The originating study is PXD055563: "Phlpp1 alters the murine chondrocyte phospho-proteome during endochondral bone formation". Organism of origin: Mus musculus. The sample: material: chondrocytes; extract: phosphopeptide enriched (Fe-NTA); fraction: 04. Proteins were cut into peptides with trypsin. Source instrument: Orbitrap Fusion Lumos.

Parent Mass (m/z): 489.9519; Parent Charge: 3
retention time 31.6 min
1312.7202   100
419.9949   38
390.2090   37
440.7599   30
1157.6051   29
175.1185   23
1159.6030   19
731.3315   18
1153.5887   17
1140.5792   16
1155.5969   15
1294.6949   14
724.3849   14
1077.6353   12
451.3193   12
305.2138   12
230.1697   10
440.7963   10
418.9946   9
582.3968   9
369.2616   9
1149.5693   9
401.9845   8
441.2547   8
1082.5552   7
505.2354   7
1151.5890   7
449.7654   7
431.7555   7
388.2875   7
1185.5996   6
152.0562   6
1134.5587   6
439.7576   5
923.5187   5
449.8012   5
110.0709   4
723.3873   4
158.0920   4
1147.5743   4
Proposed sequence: (tmtpro)-K(tmtpro)PEDTNR (98%)
Modifications: a TMTpro tag on the N-terminus and a TMTpro tag on K1
Chemical formula: C50[13C]14H108N14[15N]4O20
Theoretical neutral mass: 1466.8338 Da
Share of listed intensity explained: 19%
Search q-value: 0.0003
Protein match: Scaffold protein ILK (Ilk, O55222)
Residues: 364-370
Precursor neutral mass: 1466.834 Da
Residues the ladder does not order: P2-E3, T5-N6
Fragment annotation: y1-NH3+ 158.0920, y1+ 175.1185, intact tag 305.2138, b1++ 369.2616, y3+ 390.2090, y4+ 505.2354, y6+ 731.3315